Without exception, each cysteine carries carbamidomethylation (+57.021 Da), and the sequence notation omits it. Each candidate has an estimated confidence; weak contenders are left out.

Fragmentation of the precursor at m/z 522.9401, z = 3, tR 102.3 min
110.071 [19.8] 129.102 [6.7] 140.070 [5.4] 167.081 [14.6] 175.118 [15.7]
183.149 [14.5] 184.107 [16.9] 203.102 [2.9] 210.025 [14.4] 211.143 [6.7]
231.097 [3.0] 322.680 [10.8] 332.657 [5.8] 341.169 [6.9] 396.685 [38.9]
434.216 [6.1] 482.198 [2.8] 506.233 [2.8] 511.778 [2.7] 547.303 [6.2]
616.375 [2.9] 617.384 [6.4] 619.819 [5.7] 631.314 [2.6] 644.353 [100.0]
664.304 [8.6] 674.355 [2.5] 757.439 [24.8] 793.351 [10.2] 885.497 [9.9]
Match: QTVSEHQLPLQMR [high, 99%]
Chemical formula: C66H111N21O21S | Calculated monoisotopic mass: 1565.7984 Da | Error: +0.0 ppm | Share of listed intensity explained: 77% | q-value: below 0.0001 | Protein's organism: Pseudomonas putida | Neutral mass: 1565.798 Da | Order taken from the database: Q1-V3, S4-E5, Q11-M12
Peak assignments: 110.071 imm(H) | 175.118 y1 | 183.149 internal LP-CO | 211.143 internal LP | 322.680 y5++ | 332.657 b6-H2O++ | 396.685 b7-H2O++ | 434.216 y3 | 482.198 internal SEHQ | 511.778 y8++ | 547.303 y4 | 619.819 y10++ | 644.353 y5 | 664.304 b6-H2O | 757.439 y6 | 793.351 b7-NH3 | 885.497 y7

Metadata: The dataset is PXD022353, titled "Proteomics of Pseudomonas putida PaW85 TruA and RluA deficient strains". The origin of the sample is Pseudomonas putida KT2440. Recorded for this sample: strain: PaW85 (KT2440 isogenic); material: whole cells; genotype: truA deletion; medium: M9 glucose + casamino acids; time: mid-log phase. The proteins had been digested by trypsin. Measured on LTQ Orbitrap XL.